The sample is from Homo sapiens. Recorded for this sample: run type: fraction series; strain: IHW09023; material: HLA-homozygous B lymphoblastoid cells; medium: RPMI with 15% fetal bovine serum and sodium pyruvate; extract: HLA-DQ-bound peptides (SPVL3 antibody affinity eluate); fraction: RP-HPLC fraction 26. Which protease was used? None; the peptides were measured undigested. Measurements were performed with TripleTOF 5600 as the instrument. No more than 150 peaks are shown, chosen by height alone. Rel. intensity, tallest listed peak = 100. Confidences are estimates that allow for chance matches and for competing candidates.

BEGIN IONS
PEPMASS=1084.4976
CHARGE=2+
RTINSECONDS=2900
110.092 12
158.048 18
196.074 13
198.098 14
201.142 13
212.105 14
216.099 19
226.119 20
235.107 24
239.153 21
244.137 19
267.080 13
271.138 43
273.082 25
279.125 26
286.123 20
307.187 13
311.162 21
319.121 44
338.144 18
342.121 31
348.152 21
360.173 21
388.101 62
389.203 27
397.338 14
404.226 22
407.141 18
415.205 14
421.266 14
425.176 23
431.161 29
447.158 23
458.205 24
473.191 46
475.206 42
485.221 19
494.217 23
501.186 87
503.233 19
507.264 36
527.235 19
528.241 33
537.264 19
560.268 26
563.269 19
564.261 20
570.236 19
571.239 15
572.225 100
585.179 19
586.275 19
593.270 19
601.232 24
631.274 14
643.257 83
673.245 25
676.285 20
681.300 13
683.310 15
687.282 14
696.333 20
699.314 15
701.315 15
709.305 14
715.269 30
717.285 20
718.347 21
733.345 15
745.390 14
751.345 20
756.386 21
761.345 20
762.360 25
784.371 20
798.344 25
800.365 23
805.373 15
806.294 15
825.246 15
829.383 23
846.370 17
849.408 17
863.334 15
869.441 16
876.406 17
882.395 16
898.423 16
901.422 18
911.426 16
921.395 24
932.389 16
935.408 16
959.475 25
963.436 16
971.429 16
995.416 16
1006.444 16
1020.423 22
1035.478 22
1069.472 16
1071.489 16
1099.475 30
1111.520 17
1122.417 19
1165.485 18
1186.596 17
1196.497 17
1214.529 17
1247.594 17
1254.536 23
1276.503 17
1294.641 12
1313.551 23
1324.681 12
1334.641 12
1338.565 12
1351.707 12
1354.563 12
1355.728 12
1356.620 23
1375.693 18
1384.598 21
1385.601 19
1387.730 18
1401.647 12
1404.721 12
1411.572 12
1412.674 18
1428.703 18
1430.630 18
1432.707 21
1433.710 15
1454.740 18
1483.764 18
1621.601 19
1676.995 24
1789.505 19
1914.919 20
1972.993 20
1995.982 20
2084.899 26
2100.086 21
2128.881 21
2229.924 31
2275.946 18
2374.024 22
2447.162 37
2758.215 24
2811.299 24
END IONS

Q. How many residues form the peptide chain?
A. Peptide length = 22 residues.

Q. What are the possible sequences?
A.
1. (+42.01)-DDDIAALVVDNGSGMCKAGFAG | 0.99

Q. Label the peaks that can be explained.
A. 784.37 -> y8 | 1099.48 -> y12 | 1214.53 -> y13 | 1313.55 -> y14 | 1412.67 -> y15 | 158.05 -> b1 | 273.08 -> b2 | 388.10 -> b3 | 501.19 -> b4 | 572.23 -> b5 | 643.26 -> b6 | 1069.47 -> b10 | 1384.60 -> b14 | 1196.50 -> y13-H2O | 473.19 -> a4 | 360.17 -> int CKAG | 404.23 -> int KAGF | 1385.60 -> b14 M+1